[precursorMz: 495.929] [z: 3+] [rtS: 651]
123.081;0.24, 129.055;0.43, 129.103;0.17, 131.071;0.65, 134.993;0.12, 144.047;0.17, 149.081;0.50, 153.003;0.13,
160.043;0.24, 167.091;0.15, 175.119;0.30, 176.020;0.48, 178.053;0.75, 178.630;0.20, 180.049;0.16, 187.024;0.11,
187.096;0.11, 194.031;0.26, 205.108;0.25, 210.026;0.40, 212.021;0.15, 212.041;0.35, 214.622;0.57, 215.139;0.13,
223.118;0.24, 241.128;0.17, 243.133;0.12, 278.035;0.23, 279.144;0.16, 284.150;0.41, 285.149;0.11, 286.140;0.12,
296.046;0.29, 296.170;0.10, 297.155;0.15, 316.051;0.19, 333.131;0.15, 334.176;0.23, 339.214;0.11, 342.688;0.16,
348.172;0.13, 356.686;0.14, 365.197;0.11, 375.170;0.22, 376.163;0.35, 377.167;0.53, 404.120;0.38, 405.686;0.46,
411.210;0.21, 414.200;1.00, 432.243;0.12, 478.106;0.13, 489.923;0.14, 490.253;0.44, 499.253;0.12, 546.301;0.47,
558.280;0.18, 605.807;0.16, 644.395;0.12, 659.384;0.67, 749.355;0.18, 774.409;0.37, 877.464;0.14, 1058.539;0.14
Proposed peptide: RRDFHDLGVNTR (0.99)
Molecular formula: C62H100N24O19; Share of listed intensity explained: 34%; Bonds covered: 7 of 11; Protein match: Piwi-like protein 1 (Piwil1, Q9JMB7); Species: Mus musculus; Stretches of unproven order: R1-D3, F4-H5, V9-N10
Interpreted peaks: 175.119 (y1); 187.096 (y3-NH3 2+); 214.622 (b3 2+); 286.140 (DLG internal); 348.172 (b5-NH3 2+); 356.686 (b5 2+); 405.686 (b6-NH3 2+); 411.210 (b3-NH3); 414.200 (b6 2+); 489.923 (parent-H2O 3+); 490.253 (parent-NH3 3+); 499.253 (b8 2+); 546.301 (y5); 558.280 (b4-NH3); 605.807 (b10 2+); 659.384 (y6); 774.409 (y7); 1058.539 (y9)

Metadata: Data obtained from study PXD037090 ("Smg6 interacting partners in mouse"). The sample was prepared from Mus musculus. Sample conditions: material: testis lysate; treatment: immunoprecipitation with anti-SMG6. Protease: trypsin. Which instrument and fragmentation? LTQ Orbitrap Elite and HCD.